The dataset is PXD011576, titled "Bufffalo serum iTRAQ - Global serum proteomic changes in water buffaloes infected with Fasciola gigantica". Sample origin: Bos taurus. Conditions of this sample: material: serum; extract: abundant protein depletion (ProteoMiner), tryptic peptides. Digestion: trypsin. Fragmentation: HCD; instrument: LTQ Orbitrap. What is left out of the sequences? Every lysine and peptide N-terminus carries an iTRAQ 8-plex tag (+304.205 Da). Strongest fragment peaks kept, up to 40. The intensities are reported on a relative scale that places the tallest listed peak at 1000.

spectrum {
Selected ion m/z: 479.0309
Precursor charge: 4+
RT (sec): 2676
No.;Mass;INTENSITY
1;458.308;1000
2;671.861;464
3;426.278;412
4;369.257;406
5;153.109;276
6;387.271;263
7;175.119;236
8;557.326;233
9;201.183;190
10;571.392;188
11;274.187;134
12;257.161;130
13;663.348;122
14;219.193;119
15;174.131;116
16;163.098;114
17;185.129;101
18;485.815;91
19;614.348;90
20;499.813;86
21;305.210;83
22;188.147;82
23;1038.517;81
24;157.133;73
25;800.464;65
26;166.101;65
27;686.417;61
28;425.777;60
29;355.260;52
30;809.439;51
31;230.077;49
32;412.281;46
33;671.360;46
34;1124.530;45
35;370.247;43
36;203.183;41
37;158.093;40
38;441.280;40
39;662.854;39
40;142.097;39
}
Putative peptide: KNFDNDIALVR 0.99
Molecular formula: C71[13C]14H141N23[15N]2O24
Calculated mass: 1912.0992 Da
Precursor mass error: -2.4 ppm
Bond coverage: 10 of 10
Precursor neutral mass: 1912.094 Da
Peak annotations: {"458.31": "y4", "671.86": "b6++", "426.28": "b2++", "369.26": "b1++", "387.27": "y3", "175.12": "y1", "557.33": "b4++", "571.39": "y5", "274.19": "y2", "257.16": "y2-NH3", "663.35": "b6-NH3++", "185.13": "int IA", "614.35": "b5++", "499.81": "b3++", "305.21": "whole tag", "157.13": "int IA-CO", "800.46": "y7", "686.42": "y6", "230.08": "int DN", "370.25": "y3-NH3", "158.09": "y1-NH3", "441.28": "y4-NH3", "662.85": "b6-H2O++"}